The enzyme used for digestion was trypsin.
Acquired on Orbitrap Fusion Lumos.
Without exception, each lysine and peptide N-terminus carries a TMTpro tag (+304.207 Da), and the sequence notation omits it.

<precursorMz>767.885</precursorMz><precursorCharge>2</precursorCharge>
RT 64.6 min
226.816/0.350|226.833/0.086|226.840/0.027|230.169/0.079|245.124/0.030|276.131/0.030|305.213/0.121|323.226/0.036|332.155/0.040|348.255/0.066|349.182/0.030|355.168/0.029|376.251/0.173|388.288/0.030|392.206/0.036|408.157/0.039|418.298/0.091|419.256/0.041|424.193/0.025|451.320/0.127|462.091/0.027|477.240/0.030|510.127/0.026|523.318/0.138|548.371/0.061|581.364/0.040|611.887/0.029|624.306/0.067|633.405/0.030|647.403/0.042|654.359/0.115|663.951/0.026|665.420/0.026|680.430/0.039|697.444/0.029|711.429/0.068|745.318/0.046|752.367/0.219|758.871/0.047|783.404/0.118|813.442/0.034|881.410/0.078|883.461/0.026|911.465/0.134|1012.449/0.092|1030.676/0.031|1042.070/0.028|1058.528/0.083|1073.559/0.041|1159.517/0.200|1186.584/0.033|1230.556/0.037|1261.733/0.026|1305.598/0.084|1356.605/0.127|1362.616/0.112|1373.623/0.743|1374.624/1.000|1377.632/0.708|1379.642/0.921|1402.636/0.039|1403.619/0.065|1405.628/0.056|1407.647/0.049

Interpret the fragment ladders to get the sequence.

Precursor neutral mass is 1533.755 Da (m/z 767.885, charge state 2+).

y ladder, starting at 19.018 for water plus a proton, read from the C-terminus:
y? 349.182: +330.164 = a gap that this step does not resolve
y? 477.240: +128.058 = Q
y? 624.306: +147.066 = F
y? 752.367: +128.061 = Q
y? 881.410: +129.043 = E
y? 1012.449: +131.039 = M
y? 1159.517: +147.068 = F
Remainder from the last y ion to MH+: 375.25 = A with the terminal +304.21

b series, read from the N-terminus, starting from a proton (1.007):
b1 376.251: +375.244 = A with the terminal +304.21
b2 523.318: +147.067 = F
b3 654.359: +131.041 = M
b4 783.404: +129.045 = E
b5 911.465: +128.061 = Q
b6 1058.528: +147.063 = F
b7 1186.584: +128.056 = Q
Last b ion to MH+ minus water: 330.17 = a gap that this step does not resolve

Result: AFMEQFQ[330.164 Da], incomplete where a mass is shown.

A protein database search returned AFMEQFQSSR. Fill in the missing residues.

The gap of 330.164 is SSR, calculated 330.165.
Peptide mass: 1533.757 Da (calculated).

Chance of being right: 99%
Explained peaks: 349.182 is y3 | 477.240 is y4 | 624.306 is y5 | 752.367 is y6 | 881.410 is y7 | 1012.449 is y8 | 1159.517 is y9 | 376.251 is b1 | 523.318 is b2 | 654.359 is b3 | 783.404 is b4 | 911.465 is b5 | 1058.528 is b6 | 1186.584 is b7 | 245.124 is y2-NH3 | 332.155 is y3-NH3 | 348.255 is a1 | 883.461 is a5 | 408.157 is int. FME | 305.213 is tag ion